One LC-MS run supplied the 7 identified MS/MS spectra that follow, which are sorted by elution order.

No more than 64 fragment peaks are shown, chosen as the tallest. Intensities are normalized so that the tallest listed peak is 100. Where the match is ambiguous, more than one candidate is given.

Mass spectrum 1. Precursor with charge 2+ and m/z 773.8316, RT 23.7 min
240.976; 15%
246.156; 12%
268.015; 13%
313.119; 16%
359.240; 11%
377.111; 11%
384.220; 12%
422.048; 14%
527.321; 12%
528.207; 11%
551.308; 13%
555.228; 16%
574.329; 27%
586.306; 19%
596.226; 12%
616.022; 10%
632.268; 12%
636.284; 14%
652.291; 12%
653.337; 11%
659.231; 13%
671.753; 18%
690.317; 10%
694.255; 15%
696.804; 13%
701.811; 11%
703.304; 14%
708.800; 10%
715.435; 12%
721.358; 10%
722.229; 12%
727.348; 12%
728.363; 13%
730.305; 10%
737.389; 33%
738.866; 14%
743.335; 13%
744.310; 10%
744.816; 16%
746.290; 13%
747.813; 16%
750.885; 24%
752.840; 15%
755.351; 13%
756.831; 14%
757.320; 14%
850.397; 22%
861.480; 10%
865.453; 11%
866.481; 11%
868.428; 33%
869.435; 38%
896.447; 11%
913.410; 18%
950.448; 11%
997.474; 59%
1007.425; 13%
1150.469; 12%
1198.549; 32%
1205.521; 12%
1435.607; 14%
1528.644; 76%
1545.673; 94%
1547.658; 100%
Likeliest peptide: SGGM(+15.99)SNEMYNTIAR
Posterior probability: 0.99
Not ruled out: none close
Formula: C61H99N19O24S2
Calculated mass: 1545.6552 Da
Error: -4.2 ppm
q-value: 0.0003
Marked peaks:
y2 246.156
y3 359.240
y5 574.329
y6 737.389
y7 868.428
y8 997.474
y10 1198.549
y12(2+) 701.811
y13(2+) 730.305

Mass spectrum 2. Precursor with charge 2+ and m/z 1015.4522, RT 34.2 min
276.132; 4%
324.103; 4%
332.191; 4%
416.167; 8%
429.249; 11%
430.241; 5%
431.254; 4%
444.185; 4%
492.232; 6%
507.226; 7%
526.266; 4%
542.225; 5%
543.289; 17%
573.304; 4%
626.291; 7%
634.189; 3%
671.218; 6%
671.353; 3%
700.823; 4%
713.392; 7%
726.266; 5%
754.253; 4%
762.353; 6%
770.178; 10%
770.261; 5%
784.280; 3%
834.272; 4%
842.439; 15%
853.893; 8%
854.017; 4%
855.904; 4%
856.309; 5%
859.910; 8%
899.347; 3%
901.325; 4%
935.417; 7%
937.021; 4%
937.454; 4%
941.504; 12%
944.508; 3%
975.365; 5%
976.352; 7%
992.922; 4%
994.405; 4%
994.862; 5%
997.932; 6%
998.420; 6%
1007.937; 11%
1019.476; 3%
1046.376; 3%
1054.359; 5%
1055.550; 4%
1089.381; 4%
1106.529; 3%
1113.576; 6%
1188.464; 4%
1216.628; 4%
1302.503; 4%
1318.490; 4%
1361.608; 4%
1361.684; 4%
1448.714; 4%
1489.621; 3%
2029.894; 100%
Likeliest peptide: YC(+57.02)DGSSFTGNVEAVNPANK
Posterior probability: 0.90
Not ruled out: none close
Formula: C85H128N24O32S
Calculated mass: 2028.8847 Da
Error: +2.5 ppm
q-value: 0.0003
Marked peaks:
y3 332.191
y4 429.249
y5 543.289
y7 713.392
y8 842.439
y9 941.504
y10 1055.550
y17(2+) 853.893
b2 324.103
b9 975.365
b10 1089.381
b11 1188.464
y5-NH3 526.266
precursor 2029.894

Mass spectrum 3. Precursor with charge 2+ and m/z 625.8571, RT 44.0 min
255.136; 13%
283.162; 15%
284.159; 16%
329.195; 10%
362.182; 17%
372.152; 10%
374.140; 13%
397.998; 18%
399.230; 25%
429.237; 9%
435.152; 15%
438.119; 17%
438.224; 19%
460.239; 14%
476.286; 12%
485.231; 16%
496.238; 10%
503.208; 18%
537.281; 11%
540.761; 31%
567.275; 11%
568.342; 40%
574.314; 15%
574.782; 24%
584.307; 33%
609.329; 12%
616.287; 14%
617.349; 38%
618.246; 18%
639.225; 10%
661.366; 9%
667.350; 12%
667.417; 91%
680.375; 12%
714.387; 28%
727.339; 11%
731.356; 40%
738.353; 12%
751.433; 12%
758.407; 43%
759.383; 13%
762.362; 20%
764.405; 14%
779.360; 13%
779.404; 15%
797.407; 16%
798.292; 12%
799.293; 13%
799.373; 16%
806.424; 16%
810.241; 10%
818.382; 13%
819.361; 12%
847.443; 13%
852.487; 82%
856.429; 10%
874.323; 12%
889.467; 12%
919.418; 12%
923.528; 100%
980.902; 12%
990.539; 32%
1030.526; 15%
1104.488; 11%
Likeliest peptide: LDVANAVNPLPK
Posterior probability: 0.90
Not ruled out: none close
Formula: C56H95N15O17
Calculated mass: 1249.7030 Da
Error: -2.7 ppm
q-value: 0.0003
Marked peaks:
y5 568.342
y6 667.417
y8 852.487
y9 923.528
b4 399.230
b6 584.307
b8 797.407
b5-NH3 496.238
b6-NH3 567.275
b8-H2O 779.404
b10-NH3 990.539
precursor-NH3(2+) 617.349

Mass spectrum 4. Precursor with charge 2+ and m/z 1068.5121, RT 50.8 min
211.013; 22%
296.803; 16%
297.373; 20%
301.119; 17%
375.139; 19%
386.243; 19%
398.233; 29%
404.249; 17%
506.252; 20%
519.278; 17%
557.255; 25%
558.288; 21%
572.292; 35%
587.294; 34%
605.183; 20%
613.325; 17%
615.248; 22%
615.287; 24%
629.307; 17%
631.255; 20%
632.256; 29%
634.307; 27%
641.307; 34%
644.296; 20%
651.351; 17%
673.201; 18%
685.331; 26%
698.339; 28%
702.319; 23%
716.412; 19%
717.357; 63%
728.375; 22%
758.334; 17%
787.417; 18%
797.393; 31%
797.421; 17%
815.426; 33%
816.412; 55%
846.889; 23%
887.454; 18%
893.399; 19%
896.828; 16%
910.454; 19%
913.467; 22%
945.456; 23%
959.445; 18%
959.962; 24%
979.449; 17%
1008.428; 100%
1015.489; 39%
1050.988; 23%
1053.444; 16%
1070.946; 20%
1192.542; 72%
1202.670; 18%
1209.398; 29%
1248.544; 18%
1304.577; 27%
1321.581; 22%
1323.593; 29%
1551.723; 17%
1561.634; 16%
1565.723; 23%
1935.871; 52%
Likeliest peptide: SIIEESGVEAIDMQDDGTVK
Posterior probability: 0.99
Not ruled out: none close
Formula: C88H146N22O37S
Calculated mass: 2134.9940 Da
Error: +7.3 ppm
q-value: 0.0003
Marked peaks:
y4 404.249
y5 519.278
y6 634.307
y8 893.399
y9 1008.428
y11 1192.542
y12 1321.581
y18 1935.871
b5 572.292
b8 815.426
b10 1015.489
y4-H2O 386.243
y12-NH3 1304.577
y13-NH3(2+) 702.319
y18-H2O(2+) 959.445
b6-H2O 641.307
b7-H2O 698.339
b8-H2O 797.393
a8 787.417

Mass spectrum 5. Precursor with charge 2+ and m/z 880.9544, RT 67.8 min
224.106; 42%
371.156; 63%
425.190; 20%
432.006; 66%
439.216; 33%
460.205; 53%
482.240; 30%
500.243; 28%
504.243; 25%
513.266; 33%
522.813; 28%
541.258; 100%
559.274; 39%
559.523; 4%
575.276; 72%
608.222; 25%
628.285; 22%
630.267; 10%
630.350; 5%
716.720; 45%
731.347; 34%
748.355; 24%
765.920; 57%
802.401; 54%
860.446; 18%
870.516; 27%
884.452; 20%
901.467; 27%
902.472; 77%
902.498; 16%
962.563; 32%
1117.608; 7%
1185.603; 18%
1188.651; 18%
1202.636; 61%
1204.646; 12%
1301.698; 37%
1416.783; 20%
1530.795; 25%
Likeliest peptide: TESAAVSTIVNLAEEAR
Posterior probability: 0.90
Not ruled out: none close
Formula: C73H125N21O29
Calculated mass: 1759.8952 Da
Error: -0.5 ppm
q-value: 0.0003
Marked peaks:
y4 504.243
y5 575.276
y7 802.401
y8 901.467
y11 1202.636
y12 1301.698
y15 1530.795
y15(2+) 765.920
b5 460.205
b6 559.274
b9 860.446
y8-NH3 884.452
y11-NH3 1185.603
b4-H2O 371.156
b6-H2O 541.258
b7-H2O 628.285

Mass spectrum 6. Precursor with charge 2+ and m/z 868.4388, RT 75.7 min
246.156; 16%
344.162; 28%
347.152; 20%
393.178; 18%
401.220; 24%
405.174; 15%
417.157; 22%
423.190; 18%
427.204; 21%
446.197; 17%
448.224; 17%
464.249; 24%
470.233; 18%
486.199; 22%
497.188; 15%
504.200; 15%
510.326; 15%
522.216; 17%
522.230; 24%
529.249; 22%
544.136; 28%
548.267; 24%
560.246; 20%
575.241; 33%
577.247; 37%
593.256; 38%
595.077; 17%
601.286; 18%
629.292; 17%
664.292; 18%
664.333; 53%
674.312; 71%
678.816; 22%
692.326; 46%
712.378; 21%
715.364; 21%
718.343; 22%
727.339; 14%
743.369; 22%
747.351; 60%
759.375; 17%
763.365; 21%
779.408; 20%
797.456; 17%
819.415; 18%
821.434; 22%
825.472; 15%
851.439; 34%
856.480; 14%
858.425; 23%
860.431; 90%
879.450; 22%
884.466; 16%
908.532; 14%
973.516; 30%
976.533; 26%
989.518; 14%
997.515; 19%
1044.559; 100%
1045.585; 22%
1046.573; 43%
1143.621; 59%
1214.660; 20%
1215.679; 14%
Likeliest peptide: GSFTEAVALIDEIENK
Posterior probability: 0.90
Not ruled out: none close
Formula: C76H122N18O28
Calculated mass: 1734.8676 Da
Error: -2.6 ppm
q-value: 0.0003
Marked peaks:
y6 747.351
y7 860.431
y8 973.516
y9 1044.559
y10 1143.621
y11 1214.660
b4 393.178
b5 522.216
b6 593.256
b7 692.326
b8 763.365
b10 989.518
b5-H2O 504.200
b6-H2O 575.241
b7-H2O 674.312
b9-H2O 858.425
a7 664.333

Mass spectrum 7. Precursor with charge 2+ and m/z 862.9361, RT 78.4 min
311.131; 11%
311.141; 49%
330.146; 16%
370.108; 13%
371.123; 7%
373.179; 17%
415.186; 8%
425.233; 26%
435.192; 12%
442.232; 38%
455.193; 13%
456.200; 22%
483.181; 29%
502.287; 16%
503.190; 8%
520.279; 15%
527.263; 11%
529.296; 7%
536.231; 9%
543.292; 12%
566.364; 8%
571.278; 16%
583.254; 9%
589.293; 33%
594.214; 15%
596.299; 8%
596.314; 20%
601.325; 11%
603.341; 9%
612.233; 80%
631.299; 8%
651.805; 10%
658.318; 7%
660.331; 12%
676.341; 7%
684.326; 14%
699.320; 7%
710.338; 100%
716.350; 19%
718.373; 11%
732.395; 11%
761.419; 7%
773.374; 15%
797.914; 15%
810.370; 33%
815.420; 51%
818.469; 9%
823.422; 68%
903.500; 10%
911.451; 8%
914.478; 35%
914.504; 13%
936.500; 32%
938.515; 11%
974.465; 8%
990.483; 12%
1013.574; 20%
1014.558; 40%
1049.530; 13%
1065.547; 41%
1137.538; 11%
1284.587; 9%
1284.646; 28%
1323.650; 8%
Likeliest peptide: (+42.01)-AGTGLFAEILDGEVYK
Posterior probability: 0.90
Not ruled out: none close
Formula: C79H121N17O26
Calculated mass: 1723.8669 Da
Error: -5.3 ppm
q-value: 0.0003
Marked peaks:
y6 710.338
y7 823.422
y8 936.500
y9 1065.547
b5 442.232
b6 589.293
b7 660.331
y4-H2O 520.279
y13-H2O(2+) 718.373
y15-NH3(2+) 797.914
b4-H2O 311.131
b6-H2O 571.278
LDGE internal 415.186

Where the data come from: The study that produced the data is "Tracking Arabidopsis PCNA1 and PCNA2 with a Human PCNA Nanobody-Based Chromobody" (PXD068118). The biological source of the sample is Arabidopsis thaliana. Sample conditions: material: flower buds; treatment: pull-down with RFP-Trap; extract: formaldehyde cross-linked RFP-Trap immunoprecipitate. Proteins were subjected to digestion with trypsin. Spectrometer: timsTOF Pro 2.